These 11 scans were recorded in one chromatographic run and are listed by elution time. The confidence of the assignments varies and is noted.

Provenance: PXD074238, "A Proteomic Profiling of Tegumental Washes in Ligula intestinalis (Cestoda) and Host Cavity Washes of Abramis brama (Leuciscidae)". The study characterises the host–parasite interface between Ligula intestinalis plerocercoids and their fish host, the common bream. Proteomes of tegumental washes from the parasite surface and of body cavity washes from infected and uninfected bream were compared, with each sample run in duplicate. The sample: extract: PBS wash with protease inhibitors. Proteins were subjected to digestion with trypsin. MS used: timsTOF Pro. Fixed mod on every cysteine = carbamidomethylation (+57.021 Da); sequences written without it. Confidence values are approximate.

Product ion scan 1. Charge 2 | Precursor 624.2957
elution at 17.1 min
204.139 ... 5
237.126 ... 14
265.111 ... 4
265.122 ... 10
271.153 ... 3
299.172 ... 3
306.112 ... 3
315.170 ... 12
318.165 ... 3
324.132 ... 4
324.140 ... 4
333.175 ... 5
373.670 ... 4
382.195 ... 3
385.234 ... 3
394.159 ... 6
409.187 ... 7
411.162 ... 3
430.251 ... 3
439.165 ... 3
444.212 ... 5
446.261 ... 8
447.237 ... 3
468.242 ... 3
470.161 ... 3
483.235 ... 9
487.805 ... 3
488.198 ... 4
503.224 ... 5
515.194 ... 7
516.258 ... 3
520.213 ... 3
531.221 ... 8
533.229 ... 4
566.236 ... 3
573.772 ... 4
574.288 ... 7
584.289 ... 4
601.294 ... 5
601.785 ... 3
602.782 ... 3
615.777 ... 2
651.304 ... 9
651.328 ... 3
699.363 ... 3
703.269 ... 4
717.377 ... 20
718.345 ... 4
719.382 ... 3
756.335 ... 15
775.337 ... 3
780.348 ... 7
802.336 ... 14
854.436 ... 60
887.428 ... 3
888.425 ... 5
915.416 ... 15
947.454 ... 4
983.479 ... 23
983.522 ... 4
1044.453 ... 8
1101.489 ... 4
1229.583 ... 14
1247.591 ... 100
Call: TYEHGS[Formyl]VIEGK
Probability correct: 0.85
Mods: formylation on S6
Matched intensity: 65%
Assigned peaks: y3 (333.175), y4 (446.261), y7 (717.377), y8 (854.436), y9 (983.479), y10²⁺ (573.772), b2 (265.122), b3 (394.159), b4 (531.221), b6 (703.269), b7 (802.336), b8 (915.416), b9 (1044.453), b10 (1101.489), y3-H2O (315.170), y7-H2O (699.363), y9-H2O²⁺ (483.235), a2 (237.126), a4 (503.224), a8 (887.428), precursor-NH3²⁺ (615.777), precursor (1247.591), int. EHG (324.132)

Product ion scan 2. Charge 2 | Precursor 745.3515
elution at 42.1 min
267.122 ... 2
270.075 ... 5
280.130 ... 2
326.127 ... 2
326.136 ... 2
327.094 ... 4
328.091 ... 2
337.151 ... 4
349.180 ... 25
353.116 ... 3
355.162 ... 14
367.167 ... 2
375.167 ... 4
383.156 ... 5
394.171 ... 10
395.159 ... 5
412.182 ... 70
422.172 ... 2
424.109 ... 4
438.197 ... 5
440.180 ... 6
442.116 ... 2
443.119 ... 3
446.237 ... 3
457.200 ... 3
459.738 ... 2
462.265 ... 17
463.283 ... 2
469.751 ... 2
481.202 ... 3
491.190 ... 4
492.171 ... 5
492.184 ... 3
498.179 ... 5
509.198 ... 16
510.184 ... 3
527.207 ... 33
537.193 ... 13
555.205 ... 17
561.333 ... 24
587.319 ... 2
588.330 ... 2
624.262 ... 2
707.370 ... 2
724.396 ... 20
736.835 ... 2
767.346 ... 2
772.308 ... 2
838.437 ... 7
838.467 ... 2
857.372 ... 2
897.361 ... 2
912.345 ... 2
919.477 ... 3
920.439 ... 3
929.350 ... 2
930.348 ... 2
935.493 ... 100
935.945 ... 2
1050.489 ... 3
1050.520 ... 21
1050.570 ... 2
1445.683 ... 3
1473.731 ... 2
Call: GGD[Dehydrated]DLDPNYVLSSR
Probability correct: 0.30
Other possibilities: GGD[Dehydrated]DLDPNYVISSR (confidence 0.30); GGDD[Dehydrated]LDPNYVLSSR (confidence 0.30)
Assigned peaks for the leading candidate: y3 (349.180), y4 (462.265), y5 (561.333), y6 (724.396), y7 (838.437), y8 (935.493), y9 (1050.520), b4 (327.094), b5 (440.180), b6 (555.205), b9 (929.350), y6-NH3 (707.370), y8-NH3²⁺ (459.738), b5-H2O (422.172), b6-H2O (537.193), b9-NH3 (912.345), a5 (412.182), a6 (527.207), precursor-NH3²⁺ (736.835), int. D[Dehydrated]DL (326.136), int. PNY (375.167), int. GD[Dehydrated]DL (383.156), int. PNYVL (587.319), b9 iso1 (930.348)

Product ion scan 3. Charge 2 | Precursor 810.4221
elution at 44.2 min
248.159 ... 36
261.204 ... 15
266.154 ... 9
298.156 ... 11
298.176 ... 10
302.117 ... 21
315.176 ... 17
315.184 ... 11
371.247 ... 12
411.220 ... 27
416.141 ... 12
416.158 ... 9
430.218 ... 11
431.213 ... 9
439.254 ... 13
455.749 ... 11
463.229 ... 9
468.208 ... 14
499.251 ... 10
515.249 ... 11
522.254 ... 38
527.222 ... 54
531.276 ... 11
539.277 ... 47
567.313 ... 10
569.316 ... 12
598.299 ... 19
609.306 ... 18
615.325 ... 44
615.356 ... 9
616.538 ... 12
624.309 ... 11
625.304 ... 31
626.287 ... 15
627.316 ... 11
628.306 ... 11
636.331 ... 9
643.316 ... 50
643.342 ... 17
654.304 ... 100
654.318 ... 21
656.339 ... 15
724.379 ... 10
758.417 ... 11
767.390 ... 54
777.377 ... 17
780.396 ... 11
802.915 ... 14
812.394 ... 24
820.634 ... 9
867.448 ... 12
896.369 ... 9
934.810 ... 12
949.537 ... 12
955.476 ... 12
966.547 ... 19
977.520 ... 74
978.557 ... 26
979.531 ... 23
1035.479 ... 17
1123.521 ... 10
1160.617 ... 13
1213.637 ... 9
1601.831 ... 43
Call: KWDNVPILN[Deamidated]QYTK
Probability correct: 0.95
Other possibilities: KWDNVPILNQ[Deamidated]YTK (confidence 0.05)
Mods: deamidation on N9
Matched intensity: 50%
Assigned peaks for the leading candidate: y2 (248.159), y3 (411.220), y4 (539.277), y5 (654.304), y6 (767.390), y8 (977.520), b2 (315.184), b5 (643.316), b8 (966.547), y4-NH3 (522.254), b2-NH3 (298.156), b4-NH3 (527.222), b5-H2O (625.304), b5-NH3 (626.287), a5 (615.325), int. WDN (416.158), int. PILN[Deamidated] (439.254), int. PILN[Deamidated]Q (567.313)

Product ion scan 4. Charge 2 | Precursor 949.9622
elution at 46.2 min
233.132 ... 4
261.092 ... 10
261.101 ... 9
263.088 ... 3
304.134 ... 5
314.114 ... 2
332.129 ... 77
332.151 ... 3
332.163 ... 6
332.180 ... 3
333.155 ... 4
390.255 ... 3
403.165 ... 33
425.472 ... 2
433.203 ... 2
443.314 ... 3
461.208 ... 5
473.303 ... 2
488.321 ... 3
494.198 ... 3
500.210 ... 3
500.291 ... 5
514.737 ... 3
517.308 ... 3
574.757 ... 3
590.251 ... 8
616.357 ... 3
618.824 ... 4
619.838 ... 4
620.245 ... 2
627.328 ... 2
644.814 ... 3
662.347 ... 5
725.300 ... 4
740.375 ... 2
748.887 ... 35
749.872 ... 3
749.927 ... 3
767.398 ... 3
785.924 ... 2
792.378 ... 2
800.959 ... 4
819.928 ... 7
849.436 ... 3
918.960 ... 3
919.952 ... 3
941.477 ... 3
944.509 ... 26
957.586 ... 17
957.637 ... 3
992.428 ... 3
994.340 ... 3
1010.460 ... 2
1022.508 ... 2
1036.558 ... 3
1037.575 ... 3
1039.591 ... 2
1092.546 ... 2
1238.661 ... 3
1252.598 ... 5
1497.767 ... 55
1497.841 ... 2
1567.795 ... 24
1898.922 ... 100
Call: [Formyl]-TMAAPYAEEYKEQLVK
Probability correct: 0.40
Assigned peaks: y5 (616.357), y8 (1036.558), y10²⁺ (618.824), y12²⁺ (748.887), y13 (1567.795), y14²⁺ (819.928), b2 (261.092), b3 (332.129), b4 (403.165), b5 (500.210), y12-NH3²⁺ (740.375), b3-H2O (314.114), a3 (304.134), precursor (1898.922)

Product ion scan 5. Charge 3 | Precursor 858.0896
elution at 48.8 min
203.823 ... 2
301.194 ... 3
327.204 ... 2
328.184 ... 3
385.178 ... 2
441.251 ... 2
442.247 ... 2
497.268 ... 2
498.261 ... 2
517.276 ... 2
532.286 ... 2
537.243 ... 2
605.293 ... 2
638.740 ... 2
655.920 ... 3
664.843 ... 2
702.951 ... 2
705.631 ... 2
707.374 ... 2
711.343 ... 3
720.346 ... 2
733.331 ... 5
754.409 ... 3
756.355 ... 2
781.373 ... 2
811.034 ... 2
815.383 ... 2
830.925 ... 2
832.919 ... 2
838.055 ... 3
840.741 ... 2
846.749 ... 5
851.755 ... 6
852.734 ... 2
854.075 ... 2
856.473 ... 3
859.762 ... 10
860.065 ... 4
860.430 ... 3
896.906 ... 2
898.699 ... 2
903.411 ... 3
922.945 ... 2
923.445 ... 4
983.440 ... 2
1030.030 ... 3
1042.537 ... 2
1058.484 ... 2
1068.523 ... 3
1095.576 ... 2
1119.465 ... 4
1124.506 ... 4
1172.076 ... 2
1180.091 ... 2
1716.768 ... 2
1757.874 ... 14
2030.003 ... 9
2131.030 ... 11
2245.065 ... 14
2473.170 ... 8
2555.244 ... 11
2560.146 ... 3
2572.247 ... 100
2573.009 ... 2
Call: VN[Deamidated]LNTGQSPGVKDQDYTFM[Oxidation]ILSK
Probability correct: 0.70
Other possibilities: VNLN[Deamidated]TGQSPGVKDQDYTFM[Oxidation]ILSK (confidence 0.10); VNLNTGQ[Deamidated]SPGVKDQDYTFM[Oxidation]ILSK (confidence 0.05)
Assigned peaks for the leading candidate: y6 (754.409), y14²⁺ (830.925), y15 (1757.874), y16²⁺ (922.945), y18 (2030.003), y19 (2131.030), y20 (2245.065), y22 (2473.170), b3 (328.184), b8 (815.383), b11 (1068.523), b14²⁺ (720.346), b18²⁺ (983.440), b14-H2O²⁺ (711.343), precursor (2572.247), int. PGVKD (497.268), y16²⁺ iso1 (923.445)

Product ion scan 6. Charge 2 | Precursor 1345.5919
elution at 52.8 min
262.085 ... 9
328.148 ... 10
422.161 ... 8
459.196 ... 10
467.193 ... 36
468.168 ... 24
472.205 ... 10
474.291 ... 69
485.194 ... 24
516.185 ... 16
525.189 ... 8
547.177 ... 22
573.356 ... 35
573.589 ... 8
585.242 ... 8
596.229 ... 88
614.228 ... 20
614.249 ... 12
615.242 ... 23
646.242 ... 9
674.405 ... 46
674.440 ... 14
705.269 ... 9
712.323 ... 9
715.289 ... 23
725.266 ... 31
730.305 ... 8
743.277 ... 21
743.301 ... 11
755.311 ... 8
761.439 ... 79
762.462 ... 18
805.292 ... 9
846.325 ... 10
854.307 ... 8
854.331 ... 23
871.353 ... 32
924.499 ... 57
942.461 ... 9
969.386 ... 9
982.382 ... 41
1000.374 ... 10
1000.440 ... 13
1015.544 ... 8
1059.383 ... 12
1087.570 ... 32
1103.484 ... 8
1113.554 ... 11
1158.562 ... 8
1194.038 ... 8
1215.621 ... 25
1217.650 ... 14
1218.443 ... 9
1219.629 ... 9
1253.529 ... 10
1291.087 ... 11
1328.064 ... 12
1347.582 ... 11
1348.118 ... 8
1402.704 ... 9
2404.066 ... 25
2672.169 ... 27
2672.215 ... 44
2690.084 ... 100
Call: [Formyl]-NSGPTEEQEECSVGAYYSTVDVIK
Probability correct: 0.80
Other possibilities: NS[Formyl]GPTEEQEECSVGAYYSTVDVIK (confidence 0.05)
Assigned peaks for the leading candidate: y4 (474.291), y5 (573.356), y6 (674.405), y7 (761.439), y8 (924.499), y9 (1087.570), y11 (1215.621), y19²⁺ (1103.484), y21 (2404.066), b5 (485.194), b6 (614.249), b7 (743.277), b8 (871.353), b9 (1000.374), y21-NH3²⁺ (1194.038), b5-H2O (467.193), b5-NH3 (468.168), b6-H2O (596.229), b7-H2O (725.266), b8-NH3 (854.307), b9-H2O (982.382), a7 (715.289), int. PTE (328.148), int. QEEC (547.177)

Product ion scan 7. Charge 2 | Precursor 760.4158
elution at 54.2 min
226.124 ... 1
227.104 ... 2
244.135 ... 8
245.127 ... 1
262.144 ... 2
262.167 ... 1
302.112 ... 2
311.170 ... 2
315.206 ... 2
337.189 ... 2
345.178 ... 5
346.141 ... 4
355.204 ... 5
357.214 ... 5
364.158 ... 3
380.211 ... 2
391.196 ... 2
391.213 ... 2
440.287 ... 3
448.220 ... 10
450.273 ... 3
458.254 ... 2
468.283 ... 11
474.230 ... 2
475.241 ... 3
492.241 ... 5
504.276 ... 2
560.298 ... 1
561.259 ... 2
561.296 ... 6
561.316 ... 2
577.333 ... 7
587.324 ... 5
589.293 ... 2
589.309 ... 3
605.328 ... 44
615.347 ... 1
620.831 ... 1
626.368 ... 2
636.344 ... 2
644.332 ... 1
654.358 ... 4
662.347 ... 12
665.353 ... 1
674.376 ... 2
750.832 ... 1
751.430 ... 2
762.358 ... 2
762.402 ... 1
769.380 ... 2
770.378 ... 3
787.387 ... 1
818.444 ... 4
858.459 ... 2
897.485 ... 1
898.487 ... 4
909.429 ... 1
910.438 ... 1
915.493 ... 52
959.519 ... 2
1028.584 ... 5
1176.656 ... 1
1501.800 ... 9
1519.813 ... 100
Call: KD[Methyl]SFIPGVTLWDK
Probability correct: 0.65
Other possibilities: K[Methyl]DSFIPGVTLWDK (confidence 0.20)
Assigned peaks for the leading candidate: y2 (262.144), y3 (448.220), y4 (561.296), y5 (662.347), y7 (818.444), y8 (915.493), y8²⁺ (458.254), y9 (1028.584), b3 (345.178), b4 (492.241), b5 (605.328), b7²⁺ (380.211), b8 (858.459), b9 (959.519), y5-H2O (644.332), y8-H2O (897.485), b4-H2O (474.230), b5-H2O (587.324), b11-H2O²⁺ (620.831), a5 (577.333), precursor (1519.813), int. WD (302.112), int. PGVTL (468.283), int. PGVTLW (654.358)

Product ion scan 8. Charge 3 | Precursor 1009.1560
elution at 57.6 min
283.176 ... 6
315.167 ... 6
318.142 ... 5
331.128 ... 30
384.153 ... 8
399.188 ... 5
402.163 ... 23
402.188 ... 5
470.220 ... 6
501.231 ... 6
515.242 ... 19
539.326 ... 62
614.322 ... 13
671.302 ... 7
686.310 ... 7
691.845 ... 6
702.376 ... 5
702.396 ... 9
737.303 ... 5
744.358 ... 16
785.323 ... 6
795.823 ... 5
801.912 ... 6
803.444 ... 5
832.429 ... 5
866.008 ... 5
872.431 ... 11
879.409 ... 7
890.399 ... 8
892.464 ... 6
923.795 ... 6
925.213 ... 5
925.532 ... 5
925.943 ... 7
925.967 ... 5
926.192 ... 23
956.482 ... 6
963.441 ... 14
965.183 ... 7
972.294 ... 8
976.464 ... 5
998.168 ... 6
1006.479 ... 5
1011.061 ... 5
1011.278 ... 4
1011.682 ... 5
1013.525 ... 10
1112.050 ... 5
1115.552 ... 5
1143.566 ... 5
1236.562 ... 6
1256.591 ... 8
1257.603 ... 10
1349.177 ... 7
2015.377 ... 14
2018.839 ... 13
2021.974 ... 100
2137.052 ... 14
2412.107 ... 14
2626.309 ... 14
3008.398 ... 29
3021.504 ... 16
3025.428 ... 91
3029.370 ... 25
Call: SGDAAIVEM[Oxidation]VPGKPMCVE[Methyl]SFSTYPPLGR
Probability correct: 0.20
Other possibilities: SGDAAIVEM[Oxidation]VPGK[Methyl]PMCVESFSTYPPLGR (confidence 0.10)
Assigned peaks for the leading candidate: y5 (539.326), y6 (702.396), y7 (803.444), y21 (2412.107), b4 (331.128), b5 (402.163), b6 (515.242), b7 (614.322), b9 (890.399), b5-H2O (384.153), int. PGK (283.176), int. PGKPMC (671.302)

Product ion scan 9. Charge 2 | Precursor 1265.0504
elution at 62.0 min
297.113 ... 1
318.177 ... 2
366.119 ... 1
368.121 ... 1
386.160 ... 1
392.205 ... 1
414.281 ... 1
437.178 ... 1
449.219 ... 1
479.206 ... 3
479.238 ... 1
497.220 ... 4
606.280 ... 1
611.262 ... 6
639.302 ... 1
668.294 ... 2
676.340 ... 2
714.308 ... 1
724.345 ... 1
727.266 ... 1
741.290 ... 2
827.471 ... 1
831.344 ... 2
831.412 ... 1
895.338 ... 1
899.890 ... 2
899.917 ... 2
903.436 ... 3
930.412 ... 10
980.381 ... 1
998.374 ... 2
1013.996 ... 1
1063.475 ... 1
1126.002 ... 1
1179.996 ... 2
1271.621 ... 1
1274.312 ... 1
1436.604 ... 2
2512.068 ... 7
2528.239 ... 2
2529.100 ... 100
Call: [Formyl]-MHSINGYVYGNLPDLSMCMGNK
Probability correct: 0.35
Assigned peaks: y3 (318.177), y4 (449.219), b4 (497.220), b5 (611.262), b6 (668.294), b7 (831.344), b8 (930.412), b3-H2O (366.119), b4-H2O (479.206), precursor (2529.100)

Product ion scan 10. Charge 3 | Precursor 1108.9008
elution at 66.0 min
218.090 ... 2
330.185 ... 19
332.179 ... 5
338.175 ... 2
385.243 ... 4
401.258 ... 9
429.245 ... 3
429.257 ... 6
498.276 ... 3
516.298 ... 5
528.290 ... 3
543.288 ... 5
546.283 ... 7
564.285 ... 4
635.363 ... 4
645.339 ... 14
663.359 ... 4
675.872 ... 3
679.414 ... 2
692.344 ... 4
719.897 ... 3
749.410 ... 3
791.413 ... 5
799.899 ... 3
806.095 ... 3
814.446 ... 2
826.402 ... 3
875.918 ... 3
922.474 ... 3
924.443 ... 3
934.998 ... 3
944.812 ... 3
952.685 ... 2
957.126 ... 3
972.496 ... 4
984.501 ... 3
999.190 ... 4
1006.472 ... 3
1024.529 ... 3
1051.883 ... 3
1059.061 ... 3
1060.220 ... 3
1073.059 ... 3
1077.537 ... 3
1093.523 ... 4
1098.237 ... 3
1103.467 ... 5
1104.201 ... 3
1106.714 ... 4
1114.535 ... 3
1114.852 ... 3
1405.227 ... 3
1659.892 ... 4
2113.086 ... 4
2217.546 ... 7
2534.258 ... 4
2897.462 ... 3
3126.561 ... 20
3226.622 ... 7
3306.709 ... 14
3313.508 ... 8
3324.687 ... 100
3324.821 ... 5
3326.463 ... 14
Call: VVMVSFQSGYLFVQTDKPIYTPGSNVQYR via the M+1 peak
Probability correct: 0.55
Assigned peaks: y18 (2113.086), b3 (330.185), b4 (429.257), b5 (516.298), b6 (663.359), b7 (791.413), b5-H2O (498.276), b6-H2O (645.339), a4 (401.258), a6 (635.363)

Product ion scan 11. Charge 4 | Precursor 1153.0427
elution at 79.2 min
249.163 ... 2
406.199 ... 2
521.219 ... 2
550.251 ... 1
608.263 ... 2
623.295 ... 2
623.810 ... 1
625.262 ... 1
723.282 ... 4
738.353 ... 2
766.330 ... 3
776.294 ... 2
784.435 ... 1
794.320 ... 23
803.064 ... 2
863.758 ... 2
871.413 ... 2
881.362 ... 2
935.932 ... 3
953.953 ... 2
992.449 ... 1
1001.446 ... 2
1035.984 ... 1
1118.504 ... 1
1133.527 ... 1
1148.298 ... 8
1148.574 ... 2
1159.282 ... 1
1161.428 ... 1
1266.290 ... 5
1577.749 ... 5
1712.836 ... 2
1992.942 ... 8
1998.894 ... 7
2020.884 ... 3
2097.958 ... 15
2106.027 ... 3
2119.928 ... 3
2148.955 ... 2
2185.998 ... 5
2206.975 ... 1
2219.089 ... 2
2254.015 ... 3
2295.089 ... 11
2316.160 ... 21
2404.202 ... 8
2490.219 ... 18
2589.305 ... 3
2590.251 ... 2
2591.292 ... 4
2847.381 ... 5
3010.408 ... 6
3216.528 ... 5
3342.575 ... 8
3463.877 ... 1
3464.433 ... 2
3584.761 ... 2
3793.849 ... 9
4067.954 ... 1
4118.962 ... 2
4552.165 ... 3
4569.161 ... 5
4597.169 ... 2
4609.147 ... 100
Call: unknown